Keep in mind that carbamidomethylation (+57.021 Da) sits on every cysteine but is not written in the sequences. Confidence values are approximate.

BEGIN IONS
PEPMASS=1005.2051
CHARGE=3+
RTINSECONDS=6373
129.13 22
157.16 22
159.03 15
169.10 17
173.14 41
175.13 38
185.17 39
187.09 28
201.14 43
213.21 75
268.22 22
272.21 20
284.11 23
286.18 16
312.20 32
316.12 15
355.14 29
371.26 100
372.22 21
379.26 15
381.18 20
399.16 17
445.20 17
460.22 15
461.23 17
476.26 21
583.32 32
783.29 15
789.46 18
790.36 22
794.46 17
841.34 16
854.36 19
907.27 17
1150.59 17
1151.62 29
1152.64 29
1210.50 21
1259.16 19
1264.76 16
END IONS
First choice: VLVVSPPPLAPMPHPWFQLIFEGGEQK 90%
Mods: none
Backbone bonds with an ion: 7 of 26
Protein: Lipolytic enzyme, G-D-S-L (MSMEG_6317, A0R5U7)
Position in protein: 134-160
Protein's organism: Mycolicibacterium smegmatis
Neutral mass: 3012.593 Da
Ions assigned: 129.13 y1-18, 159.03 imm. W, 185.17 a2, 213.21 b2, 284.11 a3, 312.20 b3, 461.23 y4, 789.46 b8, 790.36 y13(2+), 794.46 y7, 907.27 y15(2+) or y8, 1210.50 y21(2+)

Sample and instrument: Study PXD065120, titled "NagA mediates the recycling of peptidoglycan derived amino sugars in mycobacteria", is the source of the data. Sample origin: Mycolicibacterium smegmatis. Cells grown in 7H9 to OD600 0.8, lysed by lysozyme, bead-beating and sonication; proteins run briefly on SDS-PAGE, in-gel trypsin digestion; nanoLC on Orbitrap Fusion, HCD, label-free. Protease: trypsin. Spectrometer: Orbitrap Fusion. MS2 resolution: low (0.5 m/z tolerance).